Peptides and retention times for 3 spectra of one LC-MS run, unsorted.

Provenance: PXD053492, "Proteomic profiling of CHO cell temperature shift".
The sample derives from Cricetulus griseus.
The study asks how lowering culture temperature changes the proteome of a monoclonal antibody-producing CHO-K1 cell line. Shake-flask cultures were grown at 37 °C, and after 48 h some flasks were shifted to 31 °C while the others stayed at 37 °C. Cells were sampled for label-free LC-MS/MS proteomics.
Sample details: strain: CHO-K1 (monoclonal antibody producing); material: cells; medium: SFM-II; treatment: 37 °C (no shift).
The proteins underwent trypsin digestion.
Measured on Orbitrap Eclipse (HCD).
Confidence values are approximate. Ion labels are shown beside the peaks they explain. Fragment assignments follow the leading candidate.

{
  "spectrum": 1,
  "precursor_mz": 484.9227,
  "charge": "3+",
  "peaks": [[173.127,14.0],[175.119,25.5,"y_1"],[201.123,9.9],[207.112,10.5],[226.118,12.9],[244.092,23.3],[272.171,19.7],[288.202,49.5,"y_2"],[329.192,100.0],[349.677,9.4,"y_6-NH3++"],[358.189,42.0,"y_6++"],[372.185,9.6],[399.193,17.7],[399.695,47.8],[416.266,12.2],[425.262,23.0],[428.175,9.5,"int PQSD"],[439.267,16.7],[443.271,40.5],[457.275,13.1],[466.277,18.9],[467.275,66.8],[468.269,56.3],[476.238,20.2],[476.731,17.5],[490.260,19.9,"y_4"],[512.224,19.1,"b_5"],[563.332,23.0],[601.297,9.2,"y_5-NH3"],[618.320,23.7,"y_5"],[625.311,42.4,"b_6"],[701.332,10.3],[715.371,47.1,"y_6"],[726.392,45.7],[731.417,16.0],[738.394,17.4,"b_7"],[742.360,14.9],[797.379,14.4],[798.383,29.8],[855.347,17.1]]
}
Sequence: SMGHVLIPQSDLR 0.99
RT: 61.0 min

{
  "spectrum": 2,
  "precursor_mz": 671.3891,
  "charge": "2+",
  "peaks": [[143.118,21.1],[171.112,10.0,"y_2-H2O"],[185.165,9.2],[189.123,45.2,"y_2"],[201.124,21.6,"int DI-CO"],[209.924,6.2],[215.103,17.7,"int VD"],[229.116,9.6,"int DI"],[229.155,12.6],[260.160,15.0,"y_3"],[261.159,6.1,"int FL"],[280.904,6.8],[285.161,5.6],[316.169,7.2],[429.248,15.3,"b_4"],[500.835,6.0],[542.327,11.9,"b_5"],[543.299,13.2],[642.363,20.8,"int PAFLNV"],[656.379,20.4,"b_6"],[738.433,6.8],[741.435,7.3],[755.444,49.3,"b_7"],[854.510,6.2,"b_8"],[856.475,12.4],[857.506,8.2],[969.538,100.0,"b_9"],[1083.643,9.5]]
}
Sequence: IPAFLNVVDIAGL 0.99
RT: 142.0 min

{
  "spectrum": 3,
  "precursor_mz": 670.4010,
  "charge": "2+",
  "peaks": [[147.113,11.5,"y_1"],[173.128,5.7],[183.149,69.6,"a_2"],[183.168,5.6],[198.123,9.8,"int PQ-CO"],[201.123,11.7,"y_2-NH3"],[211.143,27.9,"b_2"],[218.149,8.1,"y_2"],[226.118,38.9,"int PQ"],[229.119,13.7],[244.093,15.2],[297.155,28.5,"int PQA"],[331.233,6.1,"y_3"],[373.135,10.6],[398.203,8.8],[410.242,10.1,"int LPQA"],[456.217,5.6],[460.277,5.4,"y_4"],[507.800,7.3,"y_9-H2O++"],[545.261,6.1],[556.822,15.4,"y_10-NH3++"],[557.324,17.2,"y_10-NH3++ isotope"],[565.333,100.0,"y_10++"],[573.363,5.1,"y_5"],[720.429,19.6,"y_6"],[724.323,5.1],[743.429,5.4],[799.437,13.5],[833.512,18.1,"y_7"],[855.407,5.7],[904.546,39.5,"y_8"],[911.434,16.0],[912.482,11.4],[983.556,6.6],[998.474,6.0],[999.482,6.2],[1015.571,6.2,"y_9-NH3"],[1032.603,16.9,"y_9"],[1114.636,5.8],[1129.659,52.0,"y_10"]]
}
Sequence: PLPQAIFLELAK 0.99
RT: 116.7 min